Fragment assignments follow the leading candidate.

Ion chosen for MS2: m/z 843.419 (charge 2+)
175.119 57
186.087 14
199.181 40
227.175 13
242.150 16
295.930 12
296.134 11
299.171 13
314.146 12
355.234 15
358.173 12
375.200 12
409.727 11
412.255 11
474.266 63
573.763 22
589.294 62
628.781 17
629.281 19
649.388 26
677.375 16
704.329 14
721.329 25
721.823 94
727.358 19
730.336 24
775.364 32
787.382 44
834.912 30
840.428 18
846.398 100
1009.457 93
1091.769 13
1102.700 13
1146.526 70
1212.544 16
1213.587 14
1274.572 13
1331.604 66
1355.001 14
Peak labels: 175.119 (y1 +R), 375.200 (y3 +AE), 474.266 (y4 +V), 589.294 (y5 +D), 704.329 (y6 +D), 775.364 (y7 +A), 846.398 (y8 +A), 1009.457 (y9 +Y), 1146.526 (y10 +H), 573.763 (y10++), 1274.572 (y11 +Q), 1331.604 (y12 +G), 730.336 (y13++ +Q), 227.175 (b2 +LI), 355.234 (b3 +Q), 412.255 (b4 +G), 677.375 (b6 +QH), 840.428 (b7 +Y), 1212.544 (b11), 358.173 (y3-NH3), 628.781 (y11-H2O++), 629.281 (y11-NH3++), 721.329 (y13-H2O++), 721.823 (y13-NH3++), 199.181 (a2), 834.912 (p-NH3++), 186.087 (internal QG), 242.150 (internal IQ), 299.171 (internal IQG), 314.146 (internal QGQ)
Possible identities:
1. LIQGQHYAADDVAER (99%)
Modified residues: none | Calculated monoisotopic mass: 1684.8169 Da | Order not shown by the fragments: A13-E14

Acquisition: For digestion, trypsin was used. Fragmentation was done with HCD.